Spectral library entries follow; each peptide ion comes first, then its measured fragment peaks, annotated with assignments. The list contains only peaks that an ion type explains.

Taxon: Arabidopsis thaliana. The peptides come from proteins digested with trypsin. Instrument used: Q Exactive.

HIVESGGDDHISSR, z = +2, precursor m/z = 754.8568
223.156	52	a2
251.150	45	b2
332.208	13	b3-H2O
349.185	2	y3
350.218	10	b3
462.270	4	y4
479.262	7	b4
566.299	3	b5
599.325	17	y5
629.785	6	y12(2+)
686.331	11	y13(2+)
696.331	11	y6-H2O
714.353	6	y6
745.848	30	precursor-H2O(2+)
795.374	5	b8
886.409	3	y8
910.389	4	b9
943.421	10	y9
1030.457	22	y10
1159.496	29	y11
1241.545	3	y12-NH3
1258.566	100	y12
1371.652	9	y13
Posterior probability: 99%

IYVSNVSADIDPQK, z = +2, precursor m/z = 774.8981
147.112	6	y1
187.107	7	internal VS
202.081	9	internal SN
226.117	17	internal PQ
235.144	8	internal YV-CO
249.159	72	a2
258.144	5	y2-NH3
263.138	5	internal YV
277.153	73	b2
283.139	4	internal VSN-H2O
301.149	12	internal VSN
354.213	6	y3-H2O
372.222	89	y3
376.223	15	b3
400.217	5	internal VSNV
463.253	4	b4
487.251	17	y4
560.267	5	b5-NH3
600.333	13	y5
676.362	7	b6
715.354	12	y6
786.394	19	y7
873.427	100	y8
972.495	33	y9
1086.531	27	y10
1173.571	81	y11
1272.641	52	y12
Posterior probability: 99%

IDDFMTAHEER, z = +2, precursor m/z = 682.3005
175.119	9	y1
201.123	10	a2
229.118	13	b2
233.095	2	internal MT
235.107	12	internal DF-CO
251.120	4	internal FM-CO
263.102	5	internal DF
279.117	2	internal FM
304.160	17	y2
344.144	48	b3
371.679	6	y6(2+)
378.129	12	internal DDF
433.205	16	y3
437.198	10	y7(2+)
463.219	20	a4
491.214	9	b4
501.724	3	y8-H2O(2+)
509.169	5	internal DDFM
510.731	22	y8(2+)
568.245	35	y9(2+)
570.262	36	y4
616.753	9	y10-H2O(2+)
622.255	3	b5
625.756	39	y10(2+)
641.298	47	y5
673.301	15	precursor-H2O(2+)
725.327	4	y6-NH3
742.345	100	y6
855.385	5	y7-H2O
873.383	72	y7
1020.451	29	y8
1135.479	43	y9
1250.508	37	y10
Posterior probability: 99%

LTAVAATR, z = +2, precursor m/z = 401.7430
158.092	4	y1-NH3
175.119	16	y1
187.144	19	a2
197.128	17	b2-H2O
215.139	10	b2
242.150	2	internal AVA
259.140	3	y2-NH3
268.164	15	b3-H2O
347.203	8	y3
418.240	39	y4
517.309	33	y5
588.345	100	y6
671.386	3	y7-H2O
689.394	38	y7
Posterior probability: 99%

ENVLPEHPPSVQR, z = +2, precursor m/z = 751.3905
175.119	4	y1
216.097	2	a2
226.082	6	b2-H2O
244.092	20	b2
267.110	2	internal EH
315.167	2	a3
325.150	12	b3-H2O
343.160	40	b3
364.161	7	internal PEH
410.723	9	y7(2+)
428.251	2	a4
438.236	2	b4-H2O
456.241	6	b4
477.242	2	internal LPEH
515.262	2	y9-NH3(2+)
523.771	55	y9(2+)
553.293	3	b5
580.314	19	y10(2+)
586.333	4	y5
629.846	4	y11(2+)
666.358	2	y6-NH3
683.381	59	y6
791.407	4	a7
819.396	10	b7
820.436	14	y7
949.488	6	y8
1029.511	4	y9-NH3
1046.533	100	y9
1159.626	7	y10
Posterior probability: 99%

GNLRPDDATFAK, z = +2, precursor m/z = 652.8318
147.113	49	y1
172.071	8	b2
200.139	10	y2-H2O
201.122	4	y2-NH3
218.149	56	y2
365.217	26	y3
441.254	18	b4
461.721	21	b9-H2O(2+)
466.267	9	y4
470.725	20	b9(2+)
535.257	14	b10-H2O(2+)
537.303	30	y5
544.261	6	b10(2+)
579.780	8	b11(2+)
636.302	5	b6-NH3
643.828	52	precursor-H2O(2+)
768.362	70	b7
839.400	33	b8
864.412	36	y8
912.451	14	a9
922.434	50	b9-H2O
940.444	100	b9
1059.523	37	a10
1087.515	76	b10
1130.559	45	a11
1158.555	92	b11
Posterior probability: 99%